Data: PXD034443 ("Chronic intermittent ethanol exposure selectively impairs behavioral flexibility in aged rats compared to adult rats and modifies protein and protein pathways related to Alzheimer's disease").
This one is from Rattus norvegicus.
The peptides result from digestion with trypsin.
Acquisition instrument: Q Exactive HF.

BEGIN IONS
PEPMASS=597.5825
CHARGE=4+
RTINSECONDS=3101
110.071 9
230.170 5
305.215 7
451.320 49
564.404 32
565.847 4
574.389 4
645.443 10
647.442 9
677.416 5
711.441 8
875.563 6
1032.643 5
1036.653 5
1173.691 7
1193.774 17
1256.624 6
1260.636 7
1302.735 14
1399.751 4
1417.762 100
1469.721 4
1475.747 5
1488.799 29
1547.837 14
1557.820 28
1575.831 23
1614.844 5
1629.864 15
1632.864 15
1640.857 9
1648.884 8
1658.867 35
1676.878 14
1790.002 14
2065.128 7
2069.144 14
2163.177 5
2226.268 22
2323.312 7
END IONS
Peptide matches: {"[TMTpro]-TSILRPGGSEDASTM[Oxidation]LK[TMTpro]": "99%"}
Modifications: a TMTpro tag on the N-terminus, oxidation on M15 and a TMTpro tag on K17 | Formula: C89[13C]14H177N23[15N]4O34S | Calculated mass: 2386.3023 Da | Intensity explained: 66% | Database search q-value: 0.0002 | Protein match: Thimet oligopeptidase (Thop1, P24155) | Position in protein: 643-659 | Stretches of unproven order: T1-R5, P6-S9
Fragment assignments:
  1417.762 b11
  451.320 y1
  1658.867 b14-H2O
  564.404 y2
  1488.799 b12
  1557.820 b13-H2O
  1575.831 b13
  1302.735 b10
  1676.878 b14
  1547.837 a13
  647.442 y3-CH4SO
  711.441 y3
  1648.884 a14
  1173.691 b9
  305.215 intact tag
  875.563 b5
  1399.751 b11-H2O